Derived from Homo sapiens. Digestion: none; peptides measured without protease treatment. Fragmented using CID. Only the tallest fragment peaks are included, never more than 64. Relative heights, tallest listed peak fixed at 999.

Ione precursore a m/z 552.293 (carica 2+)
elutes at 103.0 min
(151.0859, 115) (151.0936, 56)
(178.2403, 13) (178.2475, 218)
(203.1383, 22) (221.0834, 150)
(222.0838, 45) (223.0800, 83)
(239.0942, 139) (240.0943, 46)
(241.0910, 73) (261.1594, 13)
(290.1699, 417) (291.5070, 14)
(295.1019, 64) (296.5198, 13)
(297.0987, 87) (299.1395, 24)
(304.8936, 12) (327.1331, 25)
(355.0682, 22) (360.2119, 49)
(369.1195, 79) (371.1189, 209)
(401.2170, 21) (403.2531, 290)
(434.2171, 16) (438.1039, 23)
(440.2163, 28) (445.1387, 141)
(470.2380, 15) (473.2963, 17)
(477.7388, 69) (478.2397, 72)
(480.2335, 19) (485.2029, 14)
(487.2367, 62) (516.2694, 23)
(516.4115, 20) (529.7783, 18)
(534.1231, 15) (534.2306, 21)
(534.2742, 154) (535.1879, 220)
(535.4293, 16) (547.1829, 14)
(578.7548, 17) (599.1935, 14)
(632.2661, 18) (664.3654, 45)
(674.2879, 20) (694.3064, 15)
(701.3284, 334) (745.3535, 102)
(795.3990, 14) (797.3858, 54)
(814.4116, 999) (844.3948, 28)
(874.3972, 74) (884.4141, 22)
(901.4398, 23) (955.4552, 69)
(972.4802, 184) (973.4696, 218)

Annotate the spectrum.
y_2+ 203.14, y_3+ 290.17, y_4+ 403.25, y_6+ 664.37, b_2+ 327.13, b_3+ 440.22, b_5+ 701.33, b_6+ 814.41, b_7+ 901.44, b_8+ 972.48, b_6-NH3+ 797.39, b_7-NH3+ 884.41, b_8-NH3+ 955.46, a_2+ 299.14, int(FI) 261.16

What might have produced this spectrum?
- YYLNFISAI: very strong, 99%
Further peaks fit a co-eluting peptide: YYASFLEVL/2 at m/z 552.78, with y_3+ 360.21, y_4+ 473.30, b_4+ 485.20, b_5+ 632.27, b_6+ 745.35, b_7+ 874.40, b_8+ 973.47